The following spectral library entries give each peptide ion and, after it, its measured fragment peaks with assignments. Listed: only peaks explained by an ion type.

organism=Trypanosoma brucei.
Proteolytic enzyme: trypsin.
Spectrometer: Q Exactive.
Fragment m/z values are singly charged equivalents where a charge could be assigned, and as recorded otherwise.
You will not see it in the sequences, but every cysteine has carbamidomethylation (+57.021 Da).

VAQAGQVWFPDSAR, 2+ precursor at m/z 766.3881
101.071, 0.404 (imm Q)
120.081, 0.285 (imm F)
159.092, 0.127 (imm W)
171.113, 0.177 (b2)
175.119, 0.238 (y1)
200.103, 0.110 (int AQ)
257.124, 0.115 (int QAG)
299.171, 0.332 (b3)
333.188, 0.326 (y3)
545.267, 0.589 (y5)
555.284, 0.104 (b6)
692.335, 0.353 (y6)
878.416, 1.000 (y7)
977.479, 0.721 (y8)
1088.515, 0.683 (y9-NH3)
1105.538, 0.288 (y9)
1162.565, 0.503 (y10)
P(correct): 0.99

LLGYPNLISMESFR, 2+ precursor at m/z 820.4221
102.055, 0.101 (imm E)
120.081, 0.393 (imm F)
136.076, 0.334 (imm Y)
175.119, 0.227 (y1)
199.181, 0.509 (a2)
200.140, 0.541 (int NL-CO)
212.104, 0.136 (int PN)
227.176, 0.373 (b2)
228.135, 0.359 (int NL)
284.197, 0.408 (b3)
325.187, 0.108 (int PNL)
756.331, 0.267 (y6)
869.424, 0.217 (y7)
1096.540, 0.130 (y9)
1193.599, 1.000 (y10)
1413.673, 0.117 (y12)
P(correct): 0.90